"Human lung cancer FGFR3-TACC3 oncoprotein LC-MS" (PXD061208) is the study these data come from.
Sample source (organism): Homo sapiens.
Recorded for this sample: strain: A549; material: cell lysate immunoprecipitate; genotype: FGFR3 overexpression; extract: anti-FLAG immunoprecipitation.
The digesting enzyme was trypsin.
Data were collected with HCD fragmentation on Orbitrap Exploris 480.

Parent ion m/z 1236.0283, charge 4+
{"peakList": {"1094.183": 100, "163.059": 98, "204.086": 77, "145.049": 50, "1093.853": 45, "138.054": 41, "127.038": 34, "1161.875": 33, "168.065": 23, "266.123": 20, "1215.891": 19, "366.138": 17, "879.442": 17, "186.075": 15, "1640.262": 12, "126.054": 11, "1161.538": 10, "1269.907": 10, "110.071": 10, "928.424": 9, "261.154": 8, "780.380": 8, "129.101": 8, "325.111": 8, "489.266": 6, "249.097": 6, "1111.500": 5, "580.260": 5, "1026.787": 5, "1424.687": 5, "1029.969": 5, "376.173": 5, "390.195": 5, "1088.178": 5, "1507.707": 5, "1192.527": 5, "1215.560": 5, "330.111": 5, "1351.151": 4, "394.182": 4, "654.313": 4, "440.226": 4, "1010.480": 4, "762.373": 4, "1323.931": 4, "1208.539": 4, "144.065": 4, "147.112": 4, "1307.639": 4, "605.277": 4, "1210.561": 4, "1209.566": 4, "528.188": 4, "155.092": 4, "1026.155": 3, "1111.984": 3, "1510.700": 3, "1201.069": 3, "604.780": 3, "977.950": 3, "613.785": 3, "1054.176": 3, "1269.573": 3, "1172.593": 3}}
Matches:
1) HQQWSLVMESVVPSDRGN[+1864.6342]YTC[+71.0371]VVENK (strong)
Protein: Fibroblast growth factor receptor 3 (FGFR3, P22607); Residues: 208-233; Species: Homo sapiens
Peak identities: 147.112 is y1 +K, 261.154 is y2 +N, 390.195 is y3 +E, 489.266 is y4 +V, 762.373 is y6 +C[+71.0371]V, 266.123 is b2 +HQ, 394.182 is b3 +Q, 580.260 is b4 +W, 780.380 is b6 +SL, 879.442 is b7 +V, 440.226 is b7^2, 1010.480 is b8 +M, 613.785 is b10^2 +ES, 1424.687 is b12 +VV, 129.101 is y1-H2O, 249.097 is b2-NH3, 376.173 is b3-H2O, 1208.539 is b10-H2O, 604.780 is b10-H2O^2, 605.277 is b10-NH3^2, 654.313 is b11-H2O^2, 138.054 is HexNAc fragment, 144.065 is HexNAc fragment, 168.065 is HexNAc-2H2O, 186.075 is HexNAc-H2O, 204.086 is HexNAc, 366.138 is HexHexNAc, 528.188 is Hex2HexNAc, 1026.155 is Y0^3, 1093.853 is Y1^3, 1161.538 is Y2^3, 1215.560 is Y3^3, 1269.573 is Y4^3, 1640.262 is Y1^2, 110.071 is imm. H, 1094.183 is Y1^3 iso1, 1161.875 is Y2^3 iso1, 1215.891 is Y3^3 iso1, 1269.907 is Y4^3 iso1